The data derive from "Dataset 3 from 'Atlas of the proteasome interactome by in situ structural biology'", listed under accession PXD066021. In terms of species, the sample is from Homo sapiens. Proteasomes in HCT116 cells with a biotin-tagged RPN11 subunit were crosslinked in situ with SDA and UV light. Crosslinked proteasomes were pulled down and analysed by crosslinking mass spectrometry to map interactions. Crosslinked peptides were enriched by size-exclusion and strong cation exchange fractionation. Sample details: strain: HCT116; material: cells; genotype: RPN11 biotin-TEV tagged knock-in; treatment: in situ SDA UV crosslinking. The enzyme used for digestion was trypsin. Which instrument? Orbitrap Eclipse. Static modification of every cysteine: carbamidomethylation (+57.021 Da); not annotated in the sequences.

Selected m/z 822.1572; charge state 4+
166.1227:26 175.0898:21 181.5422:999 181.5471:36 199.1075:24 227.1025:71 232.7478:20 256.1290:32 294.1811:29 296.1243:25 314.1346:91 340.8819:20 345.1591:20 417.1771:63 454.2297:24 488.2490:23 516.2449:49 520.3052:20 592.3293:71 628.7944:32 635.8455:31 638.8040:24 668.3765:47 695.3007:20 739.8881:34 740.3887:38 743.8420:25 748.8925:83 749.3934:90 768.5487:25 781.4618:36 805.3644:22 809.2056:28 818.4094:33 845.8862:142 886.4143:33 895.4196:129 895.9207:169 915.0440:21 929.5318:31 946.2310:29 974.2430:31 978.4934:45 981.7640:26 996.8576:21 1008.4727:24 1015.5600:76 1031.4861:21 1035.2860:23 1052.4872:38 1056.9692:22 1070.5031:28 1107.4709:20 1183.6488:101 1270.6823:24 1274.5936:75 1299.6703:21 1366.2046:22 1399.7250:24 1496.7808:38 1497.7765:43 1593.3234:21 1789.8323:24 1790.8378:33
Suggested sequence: TISHFHYTTWPDFGVPESPASFLNFLFK (0.90)
Modifications: none
Explained intensity: 48%
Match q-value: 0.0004
Organism: Homo sapiens
Neutral mass: 3284.600 Da
Ions assigned:
- internal SPA, 256.13
- y2, 294.18
- internal PES-H2O, 296.12
- internal PES, 314.13
- internal PDFG, 417.18
- internal PDFGV, 516.24
- y10++, 592.33
- b10-H2O++, 628.79
- y11++, 635.85
- y5, 668.38
- y13-H2O++, 739.89
- y13-H2O++ 13C, 740.39
- b12++, 743.84
- y13++, 748.89
- y13++ 13C, 749.39
- y6, 781.46
- b14++, 845.89
- b7, 886.41
- b15++, 895.42
- b15++ 13C, 895.92
- b17++, 1008.47
- y8, 1015.56
- b9-H2O, 1070.50
- y10, 1183.65
- y11, 1270.68
- b10, 1274.59
- y12, 1399.73
- y13, 1496.78
- y13 13C, 1497.78
- b15, 1789.83
- b15 13C, 1790.84